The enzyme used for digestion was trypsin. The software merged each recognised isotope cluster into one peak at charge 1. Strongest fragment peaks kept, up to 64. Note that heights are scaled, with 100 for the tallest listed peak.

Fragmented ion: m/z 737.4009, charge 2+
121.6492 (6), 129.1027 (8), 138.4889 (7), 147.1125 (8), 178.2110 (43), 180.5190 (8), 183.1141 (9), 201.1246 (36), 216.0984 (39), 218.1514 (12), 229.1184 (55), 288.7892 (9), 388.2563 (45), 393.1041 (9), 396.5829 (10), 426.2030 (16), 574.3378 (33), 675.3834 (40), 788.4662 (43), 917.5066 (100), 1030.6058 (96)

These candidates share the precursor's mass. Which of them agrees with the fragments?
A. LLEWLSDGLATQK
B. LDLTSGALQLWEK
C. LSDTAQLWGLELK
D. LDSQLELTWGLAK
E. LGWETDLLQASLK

Result: D, LDSQLELTWGLAK. Looking at matched b and y ions, we get 1 for A, 2 for B, 2 for C, 9 for D and 1 for E.

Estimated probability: 99%
Ions assigned: y1 147.1125; y2 218.1514; y4 388.2563; y5 574.3378; y6 675.3834; y7 788.4662; y8 917.5066; y9 1030.6058; b2 229.1184; y1-H2O 129.1027; b4-H2O 426.2030; a2 201.1246; int SQ 216.0984